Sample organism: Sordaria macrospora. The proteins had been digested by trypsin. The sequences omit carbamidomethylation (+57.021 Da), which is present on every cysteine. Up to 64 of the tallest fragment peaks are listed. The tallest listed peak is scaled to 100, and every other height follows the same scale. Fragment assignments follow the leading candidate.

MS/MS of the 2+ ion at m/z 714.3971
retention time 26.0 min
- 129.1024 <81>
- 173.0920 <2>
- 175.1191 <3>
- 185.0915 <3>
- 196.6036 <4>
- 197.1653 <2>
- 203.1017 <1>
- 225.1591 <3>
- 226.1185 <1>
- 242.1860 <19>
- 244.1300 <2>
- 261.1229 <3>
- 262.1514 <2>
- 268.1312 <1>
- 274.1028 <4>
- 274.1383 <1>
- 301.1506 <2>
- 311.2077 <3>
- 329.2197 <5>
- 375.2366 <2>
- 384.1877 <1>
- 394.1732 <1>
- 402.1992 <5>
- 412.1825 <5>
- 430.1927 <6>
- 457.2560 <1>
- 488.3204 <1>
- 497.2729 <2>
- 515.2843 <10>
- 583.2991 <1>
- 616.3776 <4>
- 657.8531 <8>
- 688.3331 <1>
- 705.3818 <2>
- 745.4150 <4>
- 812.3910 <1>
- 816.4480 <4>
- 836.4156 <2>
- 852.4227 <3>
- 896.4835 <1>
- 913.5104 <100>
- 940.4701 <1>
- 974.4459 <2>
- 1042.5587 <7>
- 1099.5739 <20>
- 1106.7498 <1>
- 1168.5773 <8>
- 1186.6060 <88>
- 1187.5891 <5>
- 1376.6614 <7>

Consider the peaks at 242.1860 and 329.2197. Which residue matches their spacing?
Observed difference: 87.0337. Matching residue: serine (S). Residue mass: 87.0320.

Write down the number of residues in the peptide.
Peptide length = 13 residues.

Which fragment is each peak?
y1 at 175.12 | y2 at 262.15 | y3 at 375.24 | y4 at 488.32 | y5 at 616.38 | y6 at 745.42 | y7 at 816.45 | y8 at 913.51 | y8(2+) at 457.26 | y9 at 1042.56 | y10 at 1099.57 | y11 at 1186.61 | y12(2+) at 657.85 | b2 at 242.19 | b3 at 329.22 | b5 at 515.28 | b9 at 940.47 | y8-17 at 896.48 | y11-18 at 1168.58 | b2-17 at 225.16 | b3-18 at 311.21 | b5-18 at 497.27 | precursor-18(2+) at 705.38 | int. SGE at 274.10 | int. KSGE at 402.20

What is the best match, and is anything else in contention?
LKSGEPAEQILSR [99%]

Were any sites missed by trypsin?
Missed cleavage count: 1; located after K2.

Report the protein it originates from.
leucine--tRNA ligase (SMACR_08166, A0A8S8ZKG9), residues 1043 to 1055.

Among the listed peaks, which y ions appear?
y1, y2, y3, y4, y5, y6, y7, y8, y9, y10, y11 and y12.